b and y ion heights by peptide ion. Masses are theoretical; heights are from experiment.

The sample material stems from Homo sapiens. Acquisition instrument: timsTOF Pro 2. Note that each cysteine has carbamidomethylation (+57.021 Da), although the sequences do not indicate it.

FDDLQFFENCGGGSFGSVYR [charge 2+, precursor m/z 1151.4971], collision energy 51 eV
[
1683.722=6 (y15)
1536.654=16 (y14)
1389.585=59 (y13)
1373.547=47 (b11)
1316.525=100 (b10)
1260.543=58 (y12)
1156.495=25 (b9)
1146.500=90 (y11)
1042.452=79 (b8)
986.469=15 (y10)
929.448=72 (y9)
913.409=54 (b7)
766.341=35 (b6)
728.373=55 (y6)
619.272=46 (b5)
581.304=49 (y5)
524.283=83 (y4)
437.251=77 (y3)
378.130=87 (b3)
338.182=47 (y2)
]

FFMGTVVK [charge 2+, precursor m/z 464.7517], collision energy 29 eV
[
781.428=38 (y7)
634.359=100 (y6)
584.254=64 (b5)
503.319=82 (y5)
446.297=52 (y4)
345.250=38 (y3)
]

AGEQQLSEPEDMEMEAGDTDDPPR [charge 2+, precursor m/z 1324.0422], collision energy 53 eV
[
1463.578=36 (y13)
1315.547=66 (b12)
1203.495=16 (y11)
943.412=39 (y9)
843.384=59 (b8)
815.353=56 (y7)
714.342=71 (b7)
700.326=92 (y6)
627.310=47 (b6)
599.278=56 (y5)
514.226=97 (b5)
484.251=57 (y4)
369.224=100 (y3)
]

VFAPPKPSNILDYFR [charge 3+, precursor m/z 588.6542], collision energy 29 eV
[
1124.573=67 (y9)
1027.521=12 (y8)
832.943=58 (y14++)
723.891=100 (y12++)
675.364=54 (y11++)
600.278=75 (y4)
485.251=61 (y3)
]

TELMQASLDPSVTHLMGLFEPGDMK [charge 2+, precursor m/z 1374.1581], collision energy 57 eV
[
1374.654=95 (y12)
1373.662=71 (b13)
1124.511=57 (y10)
993.471=32 (y9)
989.461=66 (b9)
874.434=19 (b8)
823.365=86 (y7)
676.297=61 (y6)
547.254=100 (y5)
]

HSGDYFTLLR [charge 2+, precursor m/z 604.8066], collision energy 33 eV
[
1071.547=100 (y9)
1034.494=31 (b9)
984.515=84 (y8)
927.493=27 (y7)
921.410=17 (b8)
812.466=100 (y6)
808.326=25 (b7)
707.278=24 (b6)
649.403=32 (y5)
560.210=63 (b5)
502.335=45 (y4)
397.147=82 (b4)
288.203=48 (y2)
282.120=27 (b3)
225.098=51 (b2)
]

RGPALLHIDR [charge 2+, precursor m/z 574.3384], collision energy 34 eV
[
934.547=15 (y8)
837.494=35 (y7)
766.457=68 (y6)
653.373=100 (y5)
608.388=10 (b6)
540.289=37 (y4)
495.304=10 (b5)
382.220=12 (b4)
311.183=14 (b3)
]

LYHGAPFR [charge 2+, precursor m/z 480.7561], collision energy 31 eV
[
847.421=22 (y7)
684.358=38 (y6)
547.299=100 (y5)
542.272=43 (b5)
490.277=42 (y4)
419.240=26 (y3)
414.214=33 (b3)
]

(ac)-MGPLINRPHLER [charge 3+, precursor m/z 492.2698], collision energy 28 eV
[
1147.669=27 (y9)
651.375=100 (y11++)
651.357=94 (y5)
650.845=34 (b11++)
622.865=96 (y10++)
574.338=42 (y9++)
554.305=38 (y4)
554.301=32 (b5)
517.796=78 (y8++)
461.254=26 (y7++)
417.246=51 (y3)
404.233=36 (y6++)
326.182=79 (y5++)
]

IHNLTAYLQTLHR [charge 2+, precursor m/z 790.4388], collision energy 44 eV
[
1329.727=37 (y11)
1215.684=36 (y10)
1001.553=38 (y8)
930.516=41 (y7)
813.425=82 (b7)
767.452=47 (y6)
654.368=37 (y5)
579.325=36 (b5)
478.277=100 (b4)
365.193=36 (b3)
]